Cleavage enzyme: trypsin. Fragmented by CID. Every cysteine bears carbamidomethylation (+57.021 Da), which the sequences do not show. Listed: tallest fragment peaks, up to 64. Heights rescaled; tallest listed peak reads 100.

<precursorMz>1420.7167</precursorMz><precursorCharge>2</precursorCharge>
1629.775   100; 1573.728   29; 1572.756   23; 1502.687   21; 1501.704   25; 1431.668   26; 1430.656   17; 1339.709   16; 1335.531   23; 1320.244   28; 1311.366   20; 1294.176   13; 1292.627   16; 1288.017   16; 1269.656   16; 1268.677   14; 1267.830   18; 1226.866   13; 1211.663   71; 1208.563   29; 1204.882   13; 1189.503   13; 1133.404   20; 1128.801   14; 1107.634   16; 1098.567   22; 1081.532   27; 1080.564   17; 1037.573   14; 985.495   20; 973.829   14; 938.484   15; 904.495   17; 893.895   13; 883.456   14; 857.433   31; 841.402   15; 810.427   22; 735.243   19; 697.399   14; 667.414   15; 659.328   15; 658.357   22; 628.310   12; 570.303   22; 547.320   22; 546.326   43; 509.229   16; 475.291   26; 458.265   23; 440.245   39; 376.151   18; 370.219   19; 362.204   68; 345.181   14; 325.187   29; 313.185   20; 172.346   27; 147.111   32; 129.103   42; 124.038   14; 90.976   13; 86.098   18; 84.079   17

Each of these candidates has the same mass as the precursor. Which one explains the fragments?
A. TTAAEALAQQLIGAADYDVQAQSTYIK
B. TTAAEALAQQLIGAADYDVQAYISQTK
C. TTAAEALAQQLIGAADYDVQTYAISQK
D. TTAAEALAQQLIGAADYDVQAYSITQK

Answer: C
Matches (b and y ions) = 15 for A, 15 for B, 18 for C and 15 for D.

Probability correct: 0.99
Marked peaks: y(15) 1629.775, b(12) 1211.663, y(3) 362.204, y(5) 546.326, y(1)-H2O 129.103, y(1) 147.111, b(9) 857.433, b(11)-NH3 1081.532, y(4) 475.291, y(12) iso1 1431.668, y(13) 1501.704, y(4)-NH3 458.265, y(14) 1572.756, y(7) 810.427, b(11) 1098.567, b(10) 985.495, internal-LAQ 313.185, imm. L/I 86.098, y(12) 1430.656, b(11)-H2O 1080.564, b(14) 1339.709, y(8) 938.484, b(13) 1268.677, b(4) 345.181, y(9) 1037.573